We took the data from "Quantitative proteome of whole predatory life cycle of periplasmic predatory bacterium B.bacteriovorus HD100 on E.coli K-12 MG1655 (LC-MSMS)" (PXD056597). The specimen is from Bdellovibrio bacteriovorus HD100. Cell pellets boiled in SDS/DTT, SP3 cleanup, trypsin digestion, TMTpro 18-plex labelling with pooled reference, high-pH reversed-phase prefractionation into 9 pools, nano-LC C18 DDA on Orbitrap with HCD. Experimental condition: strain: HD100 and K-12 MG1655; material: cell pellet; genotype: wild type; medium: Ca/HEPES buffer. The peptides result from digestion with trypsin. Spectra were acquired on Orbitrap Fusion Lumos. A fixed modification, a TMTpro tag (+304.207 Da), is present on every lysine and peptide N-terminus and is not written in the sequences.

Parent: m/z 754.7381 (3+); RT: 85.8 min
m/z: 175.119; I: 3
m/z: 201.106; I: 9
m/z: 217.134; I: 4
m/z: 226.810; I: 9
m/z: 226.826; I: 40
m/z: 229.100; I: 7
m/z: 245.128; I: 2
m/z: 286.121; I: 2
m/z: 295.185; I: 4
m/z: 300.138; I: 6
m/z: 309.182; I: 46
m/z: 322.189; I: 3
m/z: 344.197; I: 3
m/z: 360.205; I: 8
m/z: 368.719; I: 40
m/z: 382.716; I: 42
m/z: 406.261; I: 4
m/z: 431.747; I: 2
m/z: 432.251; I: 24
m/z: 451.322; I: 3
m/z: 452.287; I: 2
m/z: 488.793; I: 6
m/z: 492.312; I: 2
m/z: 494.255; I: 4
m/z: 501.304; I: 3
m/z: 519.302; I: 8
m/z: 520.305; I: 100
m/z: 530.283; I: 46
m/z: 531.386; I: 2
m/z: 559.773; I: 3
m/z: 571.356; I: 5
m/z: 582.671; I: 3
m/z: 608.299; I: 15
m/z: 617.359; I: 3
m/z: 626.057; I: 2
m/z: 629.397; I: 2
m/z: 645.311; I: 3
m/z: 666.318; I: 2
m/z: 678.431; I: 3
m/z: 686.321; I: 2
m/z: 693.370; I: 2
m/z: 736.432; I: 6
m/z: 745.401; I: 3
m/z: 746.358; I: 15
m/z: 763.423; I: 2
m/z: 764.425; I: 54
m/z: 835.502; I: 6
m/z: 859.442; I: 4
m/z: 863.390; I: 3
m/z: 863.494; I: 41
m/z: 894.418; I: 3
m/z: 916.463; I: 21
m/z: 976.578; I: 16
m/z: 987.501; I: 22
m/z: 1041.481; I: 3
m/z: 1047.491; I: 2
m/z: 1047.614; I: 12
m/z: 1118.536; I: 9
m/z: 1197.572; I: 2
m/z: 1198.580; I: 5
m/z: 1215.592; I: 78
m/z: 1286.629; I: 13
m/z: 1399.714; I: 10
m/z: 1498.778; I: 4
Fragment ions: y1 +R 175.12; y2 +F 322.19; y4 +HA 530.28; y5 +D 645.31; y6 +T 746.36; y7 +I 859.44; y8 +G 916.46; y9 +A 987.50; y9++ 494.26; y10 +M 1118.54; y10++ 559.77; y11 +P 1215.59; y11++ 608.30; y12 +A 1286.63; y13 +L 1399.71; y14 +V 1498.78; b1 +T 406.26; b2 +N 520.31; b3 +P 617.36; b4 +F 764.43; b5 +V 863.49; b6 +L 976.58; b7 +A 1047.61; y11-H2O 1197.57; a2 492.31; a4 736.43; a5 835.50; int. PM-CO 201.11; int. PF-CO 217.13; int. PM 229.10; int. PF 245.13; int. APM 300.14; int. PFV 344.20
Best match: TNPFVLAPMAGITDHAFR
Probability correct: 0.99
Molecular formula: C97[13C]7H161N25[15N]2O27S | Precursor mass error: -1.2 ppm | Cleavages seen: 16 of 17 | Species: Bdellovibrio bacteriovorus